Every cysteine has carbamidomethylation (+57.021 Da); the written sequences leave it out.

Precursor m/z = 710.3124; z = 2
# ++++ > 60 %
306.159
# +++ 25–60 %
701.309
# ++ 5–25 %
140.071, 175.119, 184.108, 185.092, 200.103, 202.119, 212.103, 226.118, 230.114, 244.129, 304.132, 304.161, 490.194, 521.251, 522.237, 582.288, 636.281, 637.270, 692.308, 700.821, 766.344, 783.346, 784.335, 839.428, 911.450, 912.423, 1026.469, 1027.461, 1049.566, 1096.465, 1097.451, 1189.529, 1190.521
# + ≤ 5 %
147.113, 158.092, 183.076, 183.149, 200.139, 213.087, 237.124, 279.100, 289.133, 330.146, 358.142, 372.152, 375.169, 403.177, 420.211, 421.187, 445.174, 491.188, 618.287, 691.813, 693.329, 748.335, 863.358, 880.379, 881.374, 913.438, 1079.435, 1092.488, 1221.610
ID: QTYDKFDTN(deam)MR - firm
Molecular formula: C60H90N16O22S
Monoisotopic mass: 1418.6136 Da
Share of listed intensity explained: 58%
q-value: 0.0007
Neutral mass: 1418.610 Da
Order not shown by the fragments: Q1-T2
Fragment ions: y2 at 306.16, precursor-H2O++ at 701.31, y6 at 784.34, y1 at 175.12, b2-H2O at 212.10, y4 at 522.24, b4-H2O at 490.19, y7 at 912.42, y5 at 637.27, y9 at 1190.52, internal DK at 244.13, b2 at 230.11, y8 at 1027.46, b9-H2O at 1096.47, b9-NH3 at 1097.45, a2 at 202.12, b6-NH3 at 766.34, b3-H2O at 375.17, b7-NH3 at 881.37, b7-H2O at 880.38, internal YD at 279.10, y2-NH3 at 289.13, b2-NH3 at 213.09, y3 at 421.19, y1-NH3 at 158.09, y3-H2O at 403.18, b5-H2O at 618.29

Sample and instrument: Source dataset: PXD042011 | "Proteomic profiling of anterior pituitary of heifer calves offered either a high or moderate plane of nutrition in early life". Organism: Bos taurus. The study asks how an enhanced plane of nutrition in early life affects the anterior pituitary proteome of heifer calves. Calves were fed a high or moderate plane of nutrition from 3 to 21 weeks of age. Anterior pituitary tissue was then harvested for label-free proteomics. Digestion: trypsin. The instrument was Q Exactive HF, and the fragmentation method was HCD.